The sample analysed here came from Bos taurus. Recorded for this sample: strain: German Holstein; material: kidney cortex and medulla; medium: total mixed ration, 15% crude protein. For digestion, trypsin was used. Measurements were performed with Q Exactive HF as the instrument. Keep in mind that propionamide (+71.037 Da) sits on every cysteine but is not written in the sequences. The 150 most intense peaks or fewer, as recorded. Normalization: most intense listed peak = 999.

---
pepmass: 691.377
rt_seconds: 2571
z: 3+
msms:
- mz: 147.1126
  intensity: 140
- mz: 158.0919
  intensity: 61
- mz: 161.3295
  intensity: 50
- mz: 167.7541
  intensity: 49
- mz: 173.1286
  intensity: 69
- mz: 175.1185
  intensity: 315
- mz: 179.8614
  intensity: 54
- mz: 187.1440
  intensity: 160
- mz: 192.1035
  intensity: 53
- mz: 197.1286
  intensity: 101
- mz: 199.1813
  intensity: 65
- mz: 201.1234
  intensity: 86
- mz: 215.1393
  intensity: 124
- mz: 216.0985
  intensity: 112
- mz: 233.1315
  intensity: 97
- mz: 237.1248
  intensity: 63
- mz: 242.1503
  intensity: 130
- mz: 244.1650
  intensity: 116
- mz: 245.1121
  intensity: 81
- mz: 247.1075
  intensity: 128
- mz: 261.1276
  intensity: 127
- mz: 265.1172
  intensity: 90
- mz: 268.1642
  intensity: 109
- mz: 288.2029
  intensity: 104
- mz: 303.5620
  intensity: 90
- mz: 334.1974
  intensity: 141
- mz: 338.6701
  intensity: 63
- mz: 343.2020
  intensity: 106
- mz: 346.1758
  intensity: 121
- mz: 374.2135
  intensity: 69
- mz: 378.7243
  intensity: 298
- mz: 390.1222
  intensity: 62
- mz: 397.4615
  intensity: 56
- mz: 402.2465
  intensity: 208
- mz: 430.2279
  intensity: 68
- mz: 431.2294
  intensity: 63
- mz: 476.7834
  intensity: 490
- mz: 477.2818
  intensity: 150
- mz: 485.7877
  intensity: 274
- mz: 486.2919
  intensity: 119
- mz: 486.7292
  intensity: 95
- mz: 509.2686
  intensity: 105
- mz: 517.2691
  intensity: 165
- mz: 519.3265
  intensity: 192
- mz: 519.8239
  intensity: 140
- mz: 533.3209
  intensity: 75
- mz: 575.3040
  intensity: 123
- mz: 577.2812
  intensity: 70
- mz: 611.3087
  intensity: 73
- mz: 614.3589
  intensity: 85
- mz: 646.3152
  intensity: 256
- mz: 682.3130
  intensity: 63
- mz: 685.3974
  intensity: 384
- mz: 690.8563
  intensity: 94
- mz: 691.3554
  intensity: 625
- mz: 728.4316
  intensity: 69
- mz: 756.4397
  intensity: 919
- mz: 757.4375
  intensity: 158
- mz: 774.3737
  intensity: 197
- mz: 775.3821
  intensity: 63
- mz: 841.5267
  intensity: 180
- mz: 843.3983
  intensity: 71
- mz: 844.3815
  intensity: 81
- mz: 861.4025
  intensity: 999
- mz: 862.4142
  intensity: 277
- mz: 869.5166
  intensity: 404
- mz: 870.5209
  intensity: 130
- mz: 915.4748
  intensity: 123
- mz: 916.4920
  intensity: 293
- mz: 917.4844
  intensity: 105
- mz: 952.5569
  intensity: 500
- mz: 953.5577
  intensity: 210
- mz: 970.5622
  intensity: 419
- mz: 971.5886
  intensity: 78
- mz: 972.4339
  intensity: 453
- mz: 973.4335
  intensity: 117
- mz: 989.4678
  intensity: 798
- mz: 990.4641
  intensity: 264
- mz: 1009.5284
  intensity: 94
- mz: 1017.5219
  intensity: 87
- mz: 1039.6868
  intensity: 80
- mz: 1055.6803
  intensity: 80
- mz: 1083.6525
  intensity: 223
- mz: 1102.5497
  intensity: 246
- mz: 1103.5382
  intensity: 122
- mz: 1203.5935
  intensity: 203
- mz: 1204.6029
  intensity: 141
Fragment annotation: 158.0919 = y1-NH3, 173.1286 = internal-LS-CO, 175.1185 = y1, 187.1440 = internal-LT-CO, 197.1286 = internal-LT-H2O, 201.1234 = internal-LS, 215.1393 = internal-LT, 216.0985 = internal-QS, 242.1503 = internal-IQ, 288.2029 = y2, 334.1974 = b7-H2O^2+, 343.2020 = b7^2+, 378.7243 = b8^2+, 402.2465 = y3, 430.2279 = internal-TIQS, 476.7834 = b10-H2O^2+, 477.2818 = b10-H2O^2+ iso1, 485.7877 = b10^2+, 486.2919 = b10^2+ iso1, 486.7292 = y8-NH3^2+, 517.2691 = y4, 533.3209 = b11-H2O^2+, 614.3589 = b6, 646.3152 = y5, 685.3974 = b7, 756.4397 = b8, 757.4375 = b8 iso1, 774.3737 = y6, 775.3821 = y6 iso1, 841.5267 = a9, 843.3983 = y7-H2O, 844.3815 = y7-NH3, 861.4025 = y7, 869.5166 = b9, 870.5209 = b9 iso1, 952.5569 = b10-H2O, 953.5577 = b10-H2O iso1, 970.5622 = b10, 972.4339 = y8-NH3, 973.4335 = y8-NH3 iso1, 989.4678 = y8, 990.4641 = y8 iso1, 1083.6525 = b11, 1102.5497 = y9, 1203.5935 = y10, 1204.6029 = y10 iso1
Assignment: RVLSGTAALTIQSQEDNLR
Conf.: 0.99
Modified residues: none | Chemical formula: C86H150N28O31 | Calculated mass: 2071.1022 Da | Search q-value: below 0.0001 | Protein match: Leukotriene A-4 hydrolase (LTA4H, Q3SZH7) | Position in protein: 33-51 | Organism: Bos taurus | Residues whose order the peaks leave open: R1-T6